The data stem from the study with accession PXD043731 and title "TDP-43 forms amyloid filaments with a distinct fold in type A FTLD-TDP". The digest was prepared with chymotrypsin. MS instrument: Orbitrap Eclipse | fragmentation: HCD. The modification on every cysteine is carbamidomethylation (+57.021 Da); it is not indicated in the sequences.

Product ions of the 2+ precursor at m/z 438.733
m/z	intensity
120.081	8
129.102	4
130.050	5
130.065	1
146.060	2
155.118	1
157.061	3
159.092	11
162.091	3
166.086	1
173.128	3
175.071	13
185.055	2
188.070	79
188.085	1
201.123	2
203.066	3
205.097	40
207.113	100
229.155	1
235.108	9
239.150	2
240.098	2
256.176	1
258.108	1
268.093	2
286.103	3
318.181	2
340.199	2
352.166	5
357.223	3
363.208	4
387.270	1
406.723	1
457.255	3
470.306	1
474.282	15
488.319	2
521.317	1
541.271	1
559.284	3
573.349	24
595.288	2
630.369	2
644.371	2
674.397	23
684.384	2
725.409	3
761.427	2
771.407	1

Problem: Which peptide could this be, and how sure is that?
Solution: DSTVRLW
P(correct): 99%

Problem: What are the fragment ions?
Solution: 205.097 y1+ +W | 318.181 y2+ +L | 474.282 y3+ +R | 573.349 y4+ +V | 674.397 y5+ +T | 761.427 y6+ +S | 203.066 b2+ +DS | 559.284 b5+ +TVR | 457.255 y3-NH3+ | 185.055 b2-H2O+ | 286.103 b3-H2O+ | 541.271 b5-H2O+ | 175.071 a2+ | 357.223 internal TVR | 470.306 internal TVRL | 159.092 immonium W

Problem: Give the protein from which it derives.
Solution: F-box-like/WD repeat-containing protein TBL1Y (TBL1Y, Q9BQ87), residues 431 to 437; the same sequence is also encoded elsewhere (other genes: 3).

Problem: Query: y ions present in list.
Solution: y1, y2, y3, y4, y5 and y6.

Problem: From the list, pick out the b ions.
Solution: b2 and b5.

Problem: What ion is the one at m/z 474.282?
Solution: m/z 474.282 is labelled y3+, which refers to the last 3 residues (RLW), charge 1+.